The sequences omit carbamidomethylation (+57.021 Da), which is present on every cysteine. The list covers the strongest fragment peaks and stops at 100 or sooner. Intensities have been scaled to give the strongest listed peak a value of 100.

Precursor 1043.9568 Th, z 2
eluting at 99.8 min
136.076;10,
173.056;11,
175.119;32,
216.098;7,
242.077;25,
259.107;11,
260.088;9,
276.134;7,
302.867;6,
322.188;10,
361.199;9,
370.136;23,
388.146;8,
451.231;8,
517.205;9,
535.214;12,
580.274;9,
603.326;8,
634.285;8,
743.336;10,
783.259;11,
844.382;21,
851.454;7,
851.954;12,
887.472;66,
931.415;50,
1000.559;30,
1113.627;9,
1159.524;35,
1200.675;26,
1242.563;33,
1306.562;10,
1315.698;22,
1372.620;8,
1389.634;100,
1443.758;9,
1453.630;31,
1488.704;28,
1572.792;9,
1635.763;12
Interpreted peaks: 136.08: immonium Y | 173.06: b2 | 175.12: y1 | 216.10: internal SQ | 242.08: b3-H2O | 260.09: b3 | 276.13: internal QF | 322.19: y2 | 370.14: b4-H2O | 388.15: b4 | 451.23: y3 | 517.21: b5-H2O | 535.21: b5 | 580.27: y4 | 634.29: b6 | 743.34: y5 | 844.38: y6 | 931.42: y7 | 1159.52: y9 | 1242.56: y10-CH4SO | 1306.56: y10 | 1389.63: y11-CH4SO | 1453.63: y11 | 1488.70: y12-CH4SO | 1635.76: y13-CH4SO
ID: DGSQFVFM(ox)DLSTYEEFR, 99%
Calculated monoisotopic mass: 2085.8990 Da
Mass error: +0.0 ppm
Explained intensity: 68%
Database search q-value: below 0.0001
Taxon: Cajanus cajan

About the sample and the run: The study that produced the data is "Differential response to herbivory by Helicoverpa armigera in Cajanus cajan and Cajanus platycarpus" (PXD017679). Source organism: Cajanus cajan. The sample: material: leaf. Proteolysis: trypsin. Instrument for these spectra: Q Exactive HF.